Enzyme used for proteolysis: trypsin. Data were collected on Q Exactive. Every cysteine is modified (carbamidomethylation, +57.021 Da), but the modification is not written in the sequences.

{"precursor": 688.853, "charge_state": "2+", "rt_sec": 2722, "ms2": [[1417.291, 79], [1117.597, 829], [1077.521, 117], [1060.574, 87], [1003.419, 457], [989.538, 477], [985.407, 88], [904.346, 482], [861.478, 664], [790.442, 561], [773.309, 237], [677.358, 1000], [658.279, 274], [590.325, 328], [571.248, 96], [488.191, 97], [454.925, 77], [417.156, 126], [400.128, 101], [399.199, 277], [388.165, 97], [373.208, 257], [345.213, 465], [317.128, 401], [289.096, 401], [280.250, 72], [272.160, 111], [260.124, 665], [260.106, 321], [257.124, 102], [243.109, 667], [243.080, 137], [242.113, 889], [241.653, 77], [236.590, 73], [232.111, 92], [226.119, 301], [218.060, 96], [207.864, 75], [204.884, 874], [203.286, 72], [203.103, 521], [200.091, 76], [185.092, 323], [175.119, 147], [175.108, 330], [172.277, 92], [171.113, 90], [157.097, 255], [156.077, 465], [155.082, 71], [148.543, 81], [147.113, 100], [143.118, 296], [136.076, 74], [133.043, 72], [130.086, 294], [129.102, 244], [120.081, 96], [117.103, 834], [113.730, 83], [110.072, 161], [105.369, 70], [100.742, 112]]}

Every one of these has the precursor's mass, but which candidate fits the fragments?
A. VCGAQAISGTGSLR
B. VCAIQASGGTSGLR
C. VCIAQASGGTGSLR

A fits best. Matched ions (b and y): 11 for A, 4 for B and 4 for C.

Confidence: very strong
Peak assignments:
133.043,Imm-C(cam)
175.119,y1
232.111,a2
257.124,internal GAQ
260.106,b2
272.160,internal AIS
289.096,internal CGA
317.128,b3
388.165,b4
417.156,internal CGAQ
590.325,y6
677.358,y7
790.442,y8
861.478,y9
989.538,y10
1060.574,y11
1117.597,y12